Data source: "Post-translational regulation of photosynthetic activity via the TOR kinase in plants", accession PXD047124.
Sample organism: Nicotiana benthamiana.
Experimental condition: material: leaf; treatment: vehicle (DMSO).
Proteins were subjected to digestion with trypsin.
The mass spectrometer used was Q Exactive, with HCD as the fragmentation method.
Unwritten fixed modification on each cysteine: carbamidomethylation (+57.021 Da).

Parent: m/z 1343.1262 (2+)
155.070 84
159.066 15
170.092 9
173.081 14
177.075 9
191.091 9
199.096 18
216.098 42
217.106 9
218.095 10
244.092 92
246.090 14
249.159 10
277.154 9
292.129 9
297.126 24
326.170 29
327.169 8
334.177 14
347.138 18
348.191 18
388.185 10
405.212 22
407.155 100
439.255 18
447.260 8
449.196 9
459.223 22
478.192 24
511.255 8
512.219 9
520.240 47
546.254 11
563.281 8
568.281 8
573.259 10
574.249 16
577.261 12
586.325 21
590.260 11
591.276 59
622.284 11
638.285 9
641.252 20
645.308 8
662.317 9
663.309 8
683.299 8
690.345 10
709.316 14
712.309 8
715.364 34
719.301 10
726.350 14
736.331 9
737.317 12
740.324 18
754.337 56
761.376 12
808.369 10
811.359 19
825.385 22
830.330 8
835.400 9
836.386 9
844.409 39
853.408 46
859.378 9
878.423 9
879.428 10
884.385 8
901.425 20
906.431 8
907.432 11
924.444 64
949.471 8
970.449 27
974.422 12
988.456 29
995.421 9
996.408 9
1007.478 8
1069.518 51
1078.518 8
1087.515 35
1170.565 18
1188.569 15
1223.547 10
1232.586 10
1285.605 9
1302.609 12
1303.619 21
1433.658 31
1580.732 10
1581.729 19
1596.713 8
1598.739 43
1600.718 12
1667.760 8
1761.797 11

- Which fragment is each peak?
  297.126: y2 +MF; 512.219: y4 +TN; 884.385: y8; 1598.739: y14; 1761.797: y15 +Y; 244.092: b2 +DQ; 407.155: b3 +Y; 520.240: b4 +I; 591.276: b5 +A; 754.337: b6 +Y; 853.408: b7 +V; 924.444: b8 +A; 1087.515: b9 +Y; 995.421: y9-H2O; 1580.732: y14-H2O; 574.249: b5-NH3; 736.331: b6-H2O; 737.317: b6-NH3; 835.400: b7-H2O; 836.386: b7-NH3; 906.431: b8-H2O; 216.098: a2; 563.281: a5; 218.095: int NM-CO; 246.090: int NM; 249.159: int YI-CO; 277.154: int YI; 292.129: int QY; 326.170: int PLD; 334.177: int AYV; 347.138: int TNM; 348.191: int YIA; 405.212: int QYI; 439.255: int PLDL; 447.260: int IAYV; 511.255: int YIAY; 586.325: int PLDLF; 715.364: int PLDLFE; 1581.729: y14-H2O iso1

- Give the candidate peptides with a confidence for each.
  DQYIAYVAYPLDLFEEGSVTNMF (very strong, 99%)

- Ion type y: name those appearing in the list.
  y2, y4, y8, y14 and y15.